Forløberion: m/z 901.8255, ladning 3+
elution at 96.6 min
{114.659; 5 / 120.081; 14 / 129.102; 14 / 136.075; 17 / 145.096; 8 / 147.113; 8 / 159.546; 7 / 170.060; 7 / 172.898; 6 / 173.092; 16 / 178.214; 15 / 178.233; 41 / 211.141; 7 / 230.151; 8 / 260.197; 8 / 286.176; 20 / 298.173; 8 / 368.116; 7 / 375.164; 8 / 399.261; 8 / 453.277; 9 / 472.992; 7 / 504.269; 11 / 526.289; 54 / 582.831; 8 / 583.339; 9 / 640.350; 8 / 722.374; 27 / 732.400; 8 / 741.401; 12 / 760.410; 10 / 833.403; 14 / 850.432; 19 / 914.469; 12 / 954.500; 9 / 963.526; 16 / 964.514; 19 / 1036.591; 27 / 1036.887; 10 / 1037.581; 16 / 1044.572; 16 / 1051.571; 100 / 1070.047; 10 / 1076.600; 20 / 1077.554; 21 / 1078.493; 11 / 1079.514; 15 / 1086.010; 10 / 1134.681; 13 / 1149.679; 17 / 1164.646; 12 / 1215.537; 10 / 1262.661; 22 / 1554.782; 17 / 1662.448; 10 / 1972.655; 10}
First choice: TKPLLEPGTVLYEGELLQFAEDIK (good, 90%)
Monoisotopic mass: 2702.4418 Da
Mass error: +4.7 ppm
Explained intensity: 33%
Order not fixed by the main ion series: T1-K2, P3-V10, Y12-E13, G14-E15, F19-A20, E21-D22
Ions assigned:
  120.081 immonium F
  129.102 y1-H2O
  136.075 immonium Y
  147.113 y1
  230.151 b2
  260.197 y2
  504.269 y4
  722.374 y6
  741.401 b14-NH3++
  833.403 y7-NH3
  850.432 y7
  954.500 y17-NH3++
  963.526 y8
  1036.591 b10
  1076.600 y9
  1149.679 b11
  1262.661 y11
  1554.782 y13

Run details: Proteins were subjected to digestion with trypsin. Note that the data were acquired on Orbitrap Fusion Lumos with HCD fragmentation.